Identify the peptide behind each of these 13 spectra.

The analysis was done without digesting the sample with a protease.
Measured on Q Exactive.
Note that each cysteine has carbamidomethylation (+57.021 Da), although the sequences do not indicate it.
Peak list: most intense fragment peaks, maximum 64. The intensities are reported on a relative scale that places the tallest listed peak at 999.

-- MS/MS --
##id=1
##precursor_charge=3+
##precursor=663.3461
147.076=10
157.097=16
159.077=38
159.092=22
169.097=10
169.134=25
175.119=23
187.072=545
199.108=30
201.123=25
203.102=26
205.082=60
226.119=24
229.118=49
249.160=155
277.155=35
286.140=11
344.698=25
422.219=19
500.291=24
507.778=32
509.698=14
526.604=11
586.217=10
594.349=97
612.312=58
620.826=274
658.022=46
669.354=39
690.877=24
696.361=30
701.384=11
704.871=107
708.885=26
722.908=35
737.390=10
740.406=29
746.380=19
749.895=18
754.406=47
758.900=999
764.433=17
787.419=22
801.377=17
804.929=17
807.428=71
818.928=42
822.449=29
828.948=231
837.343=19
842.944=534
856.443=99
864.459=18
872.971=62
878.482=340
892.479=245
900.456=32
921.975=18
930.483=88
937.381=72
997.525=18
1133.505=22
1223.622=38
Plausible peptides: {"YLPETFRRPQIDPAVEG": 0.90}
PTMs: none
Monoisotopic mass: 1987.0163 Da
Source protein: Stromal membrane-associated protein 2 (Smap2, Q7TN29)
Species: Mus musculus
Precursor neutral mass: 1987.016 Da
Annotated peaks:
* 169.097 = internal PA
* 187.072 = y2-H2O
* 201.123 = internal ID-CO
* 205.082 = y2
* 226.119 = internal PQ
* 229.118 = internal ID
* 249.160 = a2
* 277.155 = b2
* 286.140 = y3-H2O
* 701.384 = b11 2+
* 749.895 = b12-H2O 2+
* 758.900 = b12 2+
* 787.419 = internal PETFRR
* 807.428 = b13 2+
* 842.944 = b14 2+
* 856.443 = y15 2+
* 892.479 = b15 2+

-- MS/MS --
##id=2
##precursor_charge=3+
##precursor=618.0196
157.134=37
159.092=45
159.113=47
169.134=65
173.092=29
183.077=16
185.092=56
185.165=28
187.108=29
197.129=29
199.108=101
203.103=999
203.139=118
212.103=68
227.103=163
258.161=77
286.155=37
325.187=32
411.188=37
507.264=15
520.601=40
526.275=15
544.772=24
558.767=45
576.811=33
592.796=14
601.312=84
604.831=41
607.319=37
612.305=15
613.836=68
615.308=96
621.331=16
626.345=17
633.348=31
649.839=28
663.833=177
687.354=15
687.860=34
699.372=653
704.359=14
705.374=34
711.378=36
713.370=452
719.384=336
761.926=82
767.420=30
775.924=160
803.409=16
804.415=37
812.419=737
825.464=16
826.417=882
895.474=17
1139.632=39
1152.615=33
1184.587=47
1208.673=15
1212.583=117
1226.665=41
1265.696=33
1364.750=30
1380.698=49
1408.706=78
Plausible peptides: {"WVKELQRQASPNIVIA": 0.90}
PTMs: none
Monoisotopic mass: 1851.0367 Da
Precursor neutral mass: 1851.037 Da
Annotated peaks:
* 159.092 = Imm-W
* 203.139 = y2
* 258.161 = a2
* 286.155 = b2
* 604.831 = b10-H2O 2+
* 613.836 = b10 2+
* 719.384 = b12 2+
* 775.924 = b13 2+
* 825.464 = b14 2+
* 1139.632 = b9
* 1226.665 = b10

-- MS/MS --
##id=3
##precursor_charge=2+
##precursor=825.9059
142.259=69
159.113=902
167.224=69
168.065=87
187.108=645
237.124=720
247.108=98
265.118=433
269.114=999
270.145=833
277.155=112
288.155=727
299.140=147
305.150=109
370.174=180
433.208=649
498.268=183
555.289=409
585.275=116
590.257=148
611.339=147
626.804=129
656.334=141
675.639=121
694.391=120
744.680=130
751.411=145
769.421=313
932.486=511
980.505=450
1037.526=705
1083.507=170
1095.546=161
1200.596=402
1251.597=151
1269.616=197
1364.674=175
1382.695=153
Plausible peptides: {"SVTYYGPSGQKTIYS": 0.99}
PTMs: none
Monoisotopic mass: 1649.7937 Da
Source protein: CD166 antigen (Alcam, Q61490)
Species: Mus musculus
Precursor neutral mass: 1649.797 Da
Annotated peaks:
* 159.113 = a2
* 187.108 = b2
* 237.124 = internal TY-CO
* 247.108 = internal TY-H2O
* 265.118 = internal TY
* 269.114 = y2
* 270.145 = b3-H2O
* 277.155 = internal IY
* 288.155 = b3
* 370.174 = internal PSGQ
* 433.208 = b4-H2O
* 498.268 = internal PSGQK
* 611.339 = y5
* 980.505 = y9
* 1037.526 = y10
* 1200.596 = y11
* 1251.597 = b12-H2O
* 1269.616 = b12
* 1364.674 = b13-H2O
* 1382.695 = b13

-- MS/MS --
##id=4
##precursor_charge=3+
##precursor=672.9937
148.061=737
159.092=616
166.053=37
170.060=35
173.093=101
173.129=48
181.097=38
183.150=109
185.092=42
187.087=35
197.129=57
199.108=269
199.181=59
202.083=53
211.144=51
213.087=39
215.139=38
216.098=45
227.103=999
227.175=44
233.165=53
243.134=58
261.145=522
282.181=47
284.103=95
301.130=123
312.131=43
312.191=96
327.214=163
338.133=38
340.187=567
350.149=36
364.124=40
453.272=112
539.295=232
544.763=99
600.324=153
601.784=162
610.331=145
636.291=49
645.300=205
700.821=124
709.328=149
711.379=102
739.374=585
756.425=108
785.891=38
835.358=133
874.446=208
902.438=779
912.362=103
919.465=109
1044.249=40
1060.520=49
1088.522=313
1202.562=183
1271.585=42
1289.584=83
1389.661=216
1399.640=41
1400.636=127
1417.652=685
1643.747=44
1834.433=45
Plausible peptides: {"LGRPDAEYWNSQPEILE": 0.99}
PTMs: none
Monoisotopic mass: 2015.9589 Da
Precursor neutral mass: 2015.959 Da
Annotated peaks:
* 148.061 = y1
* 159.092 = Imm-W
* 185.092 = internal PD-CO
* 199.108 = internal PE-CO
* 199.181 = internal IL-CO
* 202.083 = internal NS
* 213.087 = internal PD
* 216.098 = internal SQ
* 227.103 = internal PE
* 227.175 = internal IL
* 243.134 = y2-H2O
* 261.145 = y2
* 301.130 = internal WN
* 327.214 = b3
* 340.187 = internal PEI
* 350.149 = internal YW
* 453.272 = internal PEIL
* 539.295 = b5
* 544.763 = b9 2+
* 600.324 = y5
* 601.784 = b10 2+
* 610.331 = b6
* 636.291 = b11-H2O 2+
* 645.300 = b11 2+
* 700.821 = b12-NH3 2+
* 709.328 = b12 2+
* 711.379 = a7
* 739.374 = b7
* 874.446 = a8
* 902.438 = b8
* 1060.520 = a9
* 1088.522 = b9
* 1202.562 = b10
* 1271.585 = b11-H2O
* 1289.584 = b11
* 1389.661 = a12
* 1399.640 = b12-H2O
* 1400.636 = b12-NH3
* 1417.652 = b12
* 1643.747 = b14

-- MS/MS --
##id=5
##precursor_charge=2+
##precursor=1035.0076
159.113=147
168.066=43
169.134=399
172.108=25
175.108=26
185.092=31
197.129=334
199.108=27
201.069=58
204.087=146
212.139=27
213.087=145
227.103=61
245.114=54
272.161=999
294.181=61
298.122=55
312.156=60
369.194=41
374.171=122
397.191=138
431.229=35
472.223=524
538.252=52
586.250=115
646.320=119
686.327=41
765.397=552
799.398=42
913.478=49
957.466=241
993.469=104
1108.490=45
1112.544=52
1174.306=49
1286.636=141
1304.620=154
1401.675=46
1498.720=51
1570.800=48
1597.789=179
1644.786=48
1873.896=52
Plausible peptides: {"VPDPEFSGKPYSPPVPCPV": 0.90}
PTMs: only the fixed ones
Monoisotopic mass: 2067.9976 Da
Source protein: Sortilin-related receptor (Sorl1, O88307)
Species: Mus musculus
Precursor neutral mass: 2068.001 Da
Annotated peaks:
* 169.134 = a2
* 185.092 = internal SP
* 197.129 = b2
* 199.108 = internal PE-CO
* 213.087 = internal PD
* 227.103 = internal PE
* 294.181 = internal PPV
* 312.156 = b3
* 374.171 = internal PEF
* 472.223 = y4
* 538.252 = b5
* 586.250 = internal PDPEF
* 646.320 = internal PEFSGK
* 765.397 = y7
* 799.398 = b15 2+
* 957.466 = b9
* 1112.544 = y10
* 1304.620 = b12
* 1401.675 = b13
* 1498.720 = b14
* 1597.789 = b15

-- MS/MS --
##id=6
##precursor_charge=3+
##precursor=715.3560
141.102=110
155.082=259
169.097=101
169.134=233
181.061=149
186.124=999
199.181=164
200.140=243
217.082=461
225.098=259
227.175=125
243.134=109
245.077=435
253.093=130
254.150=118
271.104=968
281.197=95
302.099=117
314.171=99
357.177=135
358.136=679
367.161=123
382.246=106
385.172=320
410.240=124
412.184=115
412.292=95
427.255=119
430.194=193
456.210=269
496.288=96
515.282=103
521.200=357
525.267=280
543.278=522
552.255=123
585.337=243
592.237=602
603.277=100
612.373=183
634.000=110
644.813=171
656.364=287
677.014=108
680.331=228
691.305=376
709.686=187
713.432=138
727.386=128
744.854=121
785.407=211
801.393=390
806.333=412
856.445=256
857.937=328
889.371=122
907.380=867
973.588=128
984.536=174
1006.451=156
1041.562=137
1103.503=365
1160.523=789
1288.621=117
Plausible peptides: {"DEGKLLEAKGPVTDVAYSHD": 0.99}
PTMs: none
Monoisotopic mass: 2143.0433 Da
Source protein: WD repeat-containing protein 1 (Wdr1, O88342)
Species: Mus musculus
Precursor neutral mass: 2143.046 Da
Annotated peaks:
* 155.082 = internal GP
* 186.124 = internal GK
* 199.181 = internal LL-CO
* 200.140 = internal AK
* 217.082 = a2
* 225.098 = internal SH
* 227.175 = internal LL
* 243.134 = internal LE
* 245.077 = b2
* 253.093 = y2-H2O
* 254.150 = internal GPV
* 271.104 = y2
* 302.099 = b3
* 314.171 = internal LEA
* 358.136 = y3
* 382.246 = internal KGPV
* 412.184 = b4-H2O
* 412.292 = internal GKLL
* 427.255 = internal LLEA
* 430.194 = b4
* 515.282 = a5
* 521.200 = y4
* 525.267 = b5-H2O
* 543.278 = b5
* 552.255 = y10 2+
* 592.237 = y5
* 634.000 = y18 3+
* 644.813 = y12 2+
* 656.364 = b6
* 677.014 = y19 3+
* 680.331 = y13 2+
* 691.305 = y6
* 709.686 = prec-NH3 3+
* 727.386 = b14 2+
* 744.854 = y14 2+
* 785.407 = b7
* 801.393 = y15 2+
* 806.333 = y7
* 856.445 = b8
* 857.937 = y16 2+
* 889.371 = y8-H2O
* 907.380 = y8
* 984.536 = b9
* 1006.451 = y9
* 1041.562 = b10
* 1103.503 = y10
* 1160.523 = y11
* 1288.621 = y12

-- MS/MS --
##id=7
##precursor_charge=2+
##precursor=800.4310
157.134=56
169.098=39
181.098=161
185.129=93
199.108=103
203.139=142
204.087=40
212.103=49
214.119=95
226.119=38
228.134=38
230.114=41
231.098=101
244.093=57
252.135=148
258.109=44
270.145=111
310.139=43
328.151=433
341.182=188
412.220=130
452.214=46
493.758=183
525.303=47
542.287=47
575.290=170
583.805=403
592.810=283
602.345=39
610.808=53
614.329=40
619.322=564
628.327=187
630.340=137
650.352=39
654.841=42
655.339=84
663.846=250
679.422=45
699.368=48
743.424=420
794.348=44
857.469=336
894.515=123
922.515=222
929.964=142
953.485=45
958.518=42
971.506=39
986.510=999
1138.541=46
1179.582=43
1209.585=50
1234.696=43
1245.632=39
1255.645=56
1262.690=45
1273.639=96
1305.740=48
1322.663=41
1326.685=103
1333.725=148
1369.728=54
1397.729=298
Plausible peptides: {"NVM[Oxidation]RIINEPTAAAIA": 0.99}
PTMs: oxidation on M3
Monoisotopic mass: 1598.8450 Da
Source protein: Endoplasmic reticulum chaperone BiP (Hspa5, P20029)
Species: Mus musculus
Precursor neutral mass: 1598.847 Da
Annotated peaks:
* 181.098 = internal PT-H2O
* 185.129 = y2-H2O
* 199.108 = internal PT
* 203.139 = y2
* 214.119 = b2
* 228.134 = internal IN
* 244.093 = internal NE
* 252.135 = internal PTA-H2O
* 270.145 = internal PTA
* 310.139 = internal EPT-H2O
* 328.151 = internal EPT
* 341.182 = internal PTAA
* 412.220 = internal PTAAA
* 493.758 = b8 2+
* 525.303 = internal PTAAAI
* 542.287 = b9 2+
* 583.805 = b10-H2O 2+
* 592.810 = b10 2+
* 602.345 = a5
* 619.322 = b11-H2O 2+
* 628.327 = b11 2+
* 630.340 = b5
* 654.841 = b12-H2O 2+
* 655.339 = b12-NH3 2+
* 663.846 = b12 2+
* 679.422 = b6-CH4SO
* 699.368 = b13 2+
* 743.424 = b6
* 857.469 = b7
* 922.515 = b8-CH4SO
* 958.518 = a8
* 986.510 = b8
* 1255.645 = b11
* 1262.690 = b12-CH4SO
* 1326.685 = b12
* 1333.725 = b13-CH4SO
* 1369.728 = y13-NH3
* 1397.729 = b13

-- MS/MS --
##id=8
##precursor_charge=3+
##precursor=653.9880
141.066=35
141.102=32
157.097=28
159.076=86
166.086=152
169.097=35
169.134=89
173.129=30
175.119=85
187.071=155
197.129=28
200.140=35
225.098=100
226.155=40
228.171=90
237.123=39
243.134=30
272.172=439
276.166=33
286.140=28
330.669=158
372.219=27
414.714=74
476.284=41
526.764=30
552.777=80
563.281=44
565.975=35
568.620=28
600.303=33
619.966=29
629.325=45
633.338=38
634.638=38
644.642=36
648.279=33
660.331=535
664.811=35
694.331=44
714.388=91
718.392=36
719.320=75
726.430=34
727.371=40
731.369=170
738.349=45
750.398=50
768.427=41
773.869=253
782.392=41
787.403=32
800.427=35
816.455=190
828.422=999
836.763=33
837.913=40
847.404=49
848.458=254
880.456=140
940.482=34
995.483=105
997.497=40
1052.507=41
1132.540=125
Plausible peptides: {"GEVKAFFESHPAPSAERT": 0.99}
PTMs: none
Monoisotopic mass: 1958.9486 Da
Source protein: Puromycin-sensitive aminopeptidase (Npepps, Q11011)
Species: Mus musculus
Precursor neutral mass: 1958.942 Da
Annotated peaks:
* 141.102 = internal PA-CO
* 159.076 = a2
* 169.097 = internal PA
* 187.071 = b2
* 200.140 = internal KA
* 225.098 = internal SH
* 228.171 = internal VK
* 276.166 = y2
* 286.140 = b3
* 330.669 = y6 2+
* 414.714 = y8 2+
* 526.764 = y10 2+
* 563.281 = y5
* 660.331 = y6
* 664.811 = y12 2+
* 731.369 = y7
* 738.349 = y13 2+
* 773.869 = y14 2+
* 828.422 = y8
* 837.913 = y15 2+
* 995.483 = b9
* 1052.507 = y10
* 1132.540 = b10

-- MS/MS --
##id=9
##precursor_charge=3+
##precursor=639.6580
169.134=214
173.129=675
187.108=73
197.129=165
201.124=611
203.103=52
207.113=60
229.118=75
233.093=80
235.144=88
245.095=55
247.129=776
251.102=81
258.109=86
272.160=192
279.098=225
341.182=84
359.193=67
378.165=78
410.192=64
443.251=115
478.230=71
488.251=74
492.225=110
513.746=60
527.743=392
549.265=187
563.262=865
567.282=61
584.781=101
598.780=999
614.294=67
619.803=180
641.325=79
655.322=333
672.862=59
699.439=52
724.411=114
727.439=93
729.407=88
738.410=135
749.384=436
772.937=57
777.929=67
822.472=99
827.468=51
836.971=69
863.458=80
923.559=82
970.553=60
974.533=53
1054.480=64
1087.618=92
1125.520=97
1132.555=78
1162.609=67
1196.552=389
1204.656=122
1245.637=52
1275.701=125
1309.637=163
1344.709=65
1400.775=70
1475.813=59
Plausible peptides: {"APM[Oxidation]YYRGAQAAIVVYDI": 0.90}
PTMs: oxidation on M3
Monoisotopic mass: 1915.9502 Da
Precursor neutral mass: 1915.952 Da
Annotated peaks:
* 229.118 = y2-H2O
* 245.095 = internal PM[Oxidation]
* 247.129 = y2
* 251.102 = internal YD-CO
* 279.098 = internal YD
* 378.165 = internal VYD
* 410.192 = y3
* 527.743 = b9 2+
* 563.262 = b10 2+
* 598.780 = b11 2+
* 655.322 = b12 2+
* 1054.480 = b9
* 1125.520 = b10
* 1132.555 = b11-CH4SO
* 1196.552 = b11
* 1245.637 = b12-CH4SO
* 1275.701 = y12
* 1309.637 = b12
* 1344.709 = b13-CH4SO

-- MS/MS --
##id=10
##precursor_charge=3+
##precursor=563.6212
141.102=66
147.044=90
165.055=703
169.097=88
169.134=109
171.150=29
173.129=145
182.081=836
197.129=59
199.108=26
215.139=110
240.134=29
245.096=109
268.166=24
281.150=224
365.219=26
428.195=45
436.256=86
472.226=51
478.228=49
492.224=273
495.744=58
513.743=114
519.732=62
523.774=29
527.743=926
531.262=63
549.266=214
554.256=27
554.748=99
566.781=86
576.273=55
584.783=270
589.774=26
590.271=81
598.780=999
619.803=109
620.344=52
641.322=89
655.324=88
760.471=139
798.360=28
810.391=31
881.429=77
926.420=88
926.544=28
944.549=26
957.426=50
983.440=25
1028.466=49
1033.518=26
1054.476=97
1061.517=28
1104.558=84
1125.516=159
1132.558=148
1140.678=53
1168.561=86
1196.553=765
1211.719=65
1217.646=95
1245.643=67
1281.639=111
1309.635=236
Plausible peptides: {"APM[Oxidation]YYRGAQAAIVVY": 0.99}
PTMs: oxidation on M3
Monoisotopic mass: 1687.8392 Da
Precursor neutral mass: 1687.842 Da
Annotated peaks:
* 141.102 = a2
* 169.097 = b2
* 182.081 = y1
* 245.096 = internal PM[Oxidation]
* 281.150 = y2
* 428.195 = b7 2+
* 527.743 = b9 2+
* 554.256 = b10-H2O 2+
* 554.748 = b10-NH3 2+
* 589.774 = b11-H2O 2+
* 590.271 = b11-NH3 2+
* 598.780 = b11 2+
* 655.324 = b12 2+
* 798.360 = b6
* 926.420 = b8
* 1054.476 = b9
* 1061.517 = b10-CH4SO
* 1125.516 = b10
* 1132.558 = b11-CH4SO
* 1168.561 = a11
* 1196.553 = b11
* 1245.643 = b12-CH4SO
* 1281.639 = a12
* 1309.635 = b12

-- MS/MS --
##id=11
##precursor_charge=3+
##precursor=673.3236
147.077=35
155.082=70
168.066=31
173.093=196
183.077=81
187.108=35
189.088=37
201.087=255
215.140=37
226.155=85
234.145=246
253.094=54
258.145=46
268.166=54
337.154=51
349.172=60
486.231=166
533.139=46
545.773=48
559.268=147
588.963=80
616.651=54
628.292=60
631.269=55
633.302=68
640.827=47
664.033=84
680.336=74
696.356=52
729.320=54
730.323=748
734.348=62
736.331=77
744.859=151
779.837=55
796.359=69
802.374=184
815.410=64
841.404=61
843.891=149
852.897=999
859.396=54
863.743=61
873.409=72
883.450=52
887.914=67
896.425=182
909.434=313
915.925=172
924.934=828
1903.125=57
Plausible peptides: {"EAITDEERAPTATFHDSK": 0.99}
PTMs: none
Monoisotopic mass: 2016.9389 Da
Source protein: WD repeat and FYVE domain-containing protein 2 (Wdfy2, Q8BUB4)
Species: Mus musculus
Precursor neutral mass: 2016.949 Da
Annotated peaks:
* 173.093 = a2
* 183.077 = b2-H2O
* 201.087 = b2
* 215.140 = internal IT
* 234.145 = y2
* 253.094 = internal HD
* 349.172 = y3
* 486.231 = y4
* 633.302 = y5
* 680.336 = y12 2+
* 734.348 = y6
* 744.859 = y13 2+
* 802.374 = y14 2+
* 843.891 = y15-H2O 2+
* 852.897 = y15 2+
* 909.434 = y16 2+

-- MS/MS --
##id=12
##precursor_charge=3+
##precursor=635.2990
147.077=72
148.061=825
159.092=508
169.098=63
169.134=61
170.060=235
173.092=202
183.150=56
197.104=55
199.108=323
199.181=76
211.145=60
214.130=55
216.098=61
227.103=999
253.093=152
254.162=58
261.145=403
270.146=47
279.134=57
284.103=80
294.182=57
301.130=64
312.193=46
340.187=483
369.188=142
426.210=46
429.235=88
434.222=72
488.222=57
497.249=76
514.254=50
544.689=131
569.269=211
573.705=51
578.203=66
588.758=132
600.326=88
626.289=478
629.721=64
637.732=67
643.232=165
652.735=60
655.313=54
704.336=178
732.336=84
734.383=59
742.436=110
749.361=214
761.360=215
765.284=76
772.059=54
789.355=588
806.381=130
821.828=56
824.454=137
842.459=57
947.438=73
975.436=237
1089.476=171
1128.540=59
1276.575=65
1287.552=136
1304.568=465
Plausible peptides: {"GRPDAEYWNSQPEILE": 0.99}
PTMs: none
Monoisotopic mass: 1902.8748 Da
Precursor neutral mass: 1902.875 Da
Annotated peaks:
* 148.061 = y1
* 159.092 = Imm-W
* 197.104 = b2-NH3
* 199.108 = internal PE-CO
* 214.130 = b2
* 216.098 = internal SQ
* 227.103 = internal PE
* 254.162 = internal RP
* 261.145 = y2
* 301.130 = internal WN
* 340.187 = internal PEI
* 369.188 = internal RPD
* 426.210 = b4
* 488.222 = b8 2+
* 497.249 = b5
* 588.758 = b10 2+
* 600.326 = y5
* 626.289 = b6
* 761.360 = a7
* 789.355 = b7
* 947.438 = a8
* 975.436 = b8
* 1089.476 = b9
* 1276.575 = a11
* 1287.552 = b11-NH3
* 1304.568 = b11

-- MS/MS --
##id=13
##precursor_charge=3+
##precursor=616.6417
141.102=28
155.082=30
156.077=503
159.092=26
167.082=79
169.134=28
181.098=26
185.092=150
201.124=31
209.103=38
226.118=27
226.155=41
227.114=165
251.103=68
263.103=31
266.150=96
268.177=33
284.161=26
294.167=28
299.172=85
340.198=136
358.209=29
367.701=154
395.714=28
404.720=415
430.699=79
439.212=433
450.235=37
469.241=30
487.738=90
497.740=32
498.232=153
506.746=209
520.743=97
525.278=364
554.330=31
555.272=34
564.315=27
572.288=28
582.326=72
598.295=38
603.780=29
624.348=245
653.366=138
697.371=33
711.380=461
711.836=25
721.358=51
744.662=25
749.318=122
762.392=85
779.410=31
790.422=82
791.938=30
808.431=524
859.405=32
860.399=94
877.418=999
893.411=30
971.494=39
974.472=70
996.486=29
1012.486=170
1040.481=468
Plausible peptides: {"KRSNEFDYPSVGQLAH": 0.99}
PTMs: none
Monoisotopic mass: 1846.8962 Da
Source protein: Integrin beta-2 (Itgb2, P11835)
Species: Mus musculus
Precursor neutral mass: 1846.903 Da
Annotated peaks:
* 156.077 = y1
* 167.082 = internal PS-H2O
* 185.092 = internal PS
* 209.103 = y2-H2O
* 226.118 = y4-NH3 2+
* 227.114 = y2
* 263.103 = internal FD
* 266.150 = internal PSV-H2O
* 268.177 = b2-NH3
* 284.161 = internal PSV
* 299.172 = internal GQL
* 340.198 = y3
* 395.714 = y8-H2O 2+
* 404.720 = y8 2+
* 430.699 = b7-NH3 2+
* 439.212 = b7 2+
* 469.241 = internal PSVGQ
* 520.743 = b8 2+
* 525.278 = y5
* 582.326 = internal PSVGQL
* 598.295 = b5-NH3
* 603.780 = b10-H2O 2+
* 624.348 = y6
* 711.380 = y7
* 762.392 = b6
* 790.422 = y8-H2O
* 808.431 = y8
* 859.405 = b7-H2O
* 877.418 = b7
* 971.494 = y9
* 1012.486 = a8
* 1040.481 = b8